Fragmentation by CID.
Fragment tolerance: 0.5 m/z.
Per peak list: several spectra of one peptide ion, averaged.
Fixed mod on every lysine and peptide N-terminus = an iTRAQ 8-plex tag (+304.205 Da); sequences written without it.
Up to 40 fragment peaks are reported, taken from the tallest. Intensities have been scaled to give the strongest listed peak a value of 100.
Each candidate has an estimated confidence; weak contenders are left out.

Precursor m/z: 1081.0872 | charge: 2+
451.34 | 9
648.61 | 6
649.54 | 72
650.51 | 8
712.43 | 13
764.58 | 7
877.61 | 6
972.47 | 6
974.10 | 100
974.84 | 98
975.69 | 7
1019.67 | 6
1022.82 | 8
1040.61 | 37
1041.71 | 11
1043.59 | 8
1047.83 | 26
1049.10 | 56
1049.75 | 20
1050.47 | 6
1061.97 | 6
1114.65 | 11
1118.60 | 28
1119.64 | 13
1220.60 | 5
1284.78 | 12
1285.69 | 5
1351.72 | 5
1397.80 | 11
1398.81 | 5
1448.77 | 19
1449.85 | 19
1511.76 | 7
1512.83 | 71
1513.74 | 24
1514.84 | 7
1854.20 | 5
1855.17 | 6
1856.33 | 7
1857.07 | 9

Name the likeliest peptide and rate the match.
#1 YEDLM(ox)AAGIIDPTK, almost certain, 99%

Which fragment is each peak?
| m/z | ion |
|---|---|
| 451.34 | y1 |
| 649.54 | y3 |
| 650.51 | y3 iso1 |
| 712.43 | b3 |
| 764.58 | y4 |
| 877.61 | y5 |
| 972.47 | b5 |
| 1043.59 | b6 |
| 1047.83 | y7 |
| 1114.65 | b7 |
| 1118.60 | y8 |
| 1119.64 | y8 iso1 |
| 1284.78 | b9 |
| 1285.69 | b9 iso1 |
| 1397.80 | b10 |
| 1398.81 | b10 iso1 |
| 1512.83 | b11 |
| 1513.74 | b11 iso1 |

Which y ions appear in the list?
y1, y3, y4, y5, y7 and y8.

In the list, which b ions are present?
b3, b5, b6, b7, b9, b10 and b11.